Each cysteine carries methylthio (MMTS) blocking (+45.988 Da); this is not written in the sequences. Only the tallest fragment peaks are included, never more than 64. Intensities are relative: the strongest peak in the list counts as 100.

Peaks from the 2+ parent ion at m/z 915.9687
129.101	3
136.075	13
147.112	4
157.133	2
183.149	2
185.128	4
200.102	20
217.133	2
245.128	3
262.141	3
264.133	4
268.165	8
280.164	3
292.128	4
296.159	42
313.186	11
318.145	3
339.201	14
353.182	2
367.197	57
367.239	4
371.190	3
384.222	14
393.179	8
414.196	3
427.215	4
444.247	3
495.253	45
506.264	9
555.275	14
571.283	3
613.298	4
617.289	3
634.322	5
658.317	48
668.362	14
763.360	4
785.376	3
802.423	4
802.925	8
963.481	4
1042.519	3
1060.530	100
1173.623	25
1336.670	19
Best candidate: [-17.0265]-QALAQYLPSLEQIMDK (near certain, 99%)
Error: -0.3 ppm | Explained intensity: 92% | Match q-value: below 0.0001 | Source protein: C-22 sterol desaturase ERG5 (ERG5, P54781) | Protein positions: 173-188 | Neutral mass: 1829.923 Da
Ion assignments:
  129.101 y1-H2O
  136.075 immonium Y
  147.112 y1
  157.133 int. AL-CO
  185.128 int. AL
  200.102 int. AQ
  262.141 y2
  264.133 int. QY-CO
  268.165 a3
  292.128 int. QY
  296.159 b3
  313.186 int. LAQ
  339.201 a4
  353.182 int. LEQ-H2O
  367.197 b4
  371.190 int. LEQ
  384.222 int. ALAQ
  393.179 y3
  427.215 int. PSLE
  495.253 b5
  506.264 y4
  555.275 int. PSLEQ
  617.289 y5-NH3
  634.322 y5
  658.317 b6
  668.362 int. PSLEQI
  763.360 y6
  963.481 y8
  1042.519 y9-H2O
  1060.530 y9
  1173.623 y10
  1336.670 y11

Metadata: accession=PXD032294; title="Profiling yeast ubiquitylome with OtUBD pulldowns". The sample material stems from Saccharomyces cerevisiae. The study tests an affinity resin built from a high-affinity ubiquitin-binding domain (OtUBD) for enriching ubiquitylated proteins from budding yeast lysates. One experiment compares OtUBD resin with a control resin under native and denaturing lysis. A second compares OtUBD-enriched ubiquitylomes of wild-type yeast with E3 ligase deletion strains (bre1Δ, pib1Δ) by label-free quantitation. The sample: material: whole cell lysate, affinity pulldown eluate; medium: YPD; time: mid-exponential phase. The sample was digested using trypsin. Mass spectrometer: Q Exactive.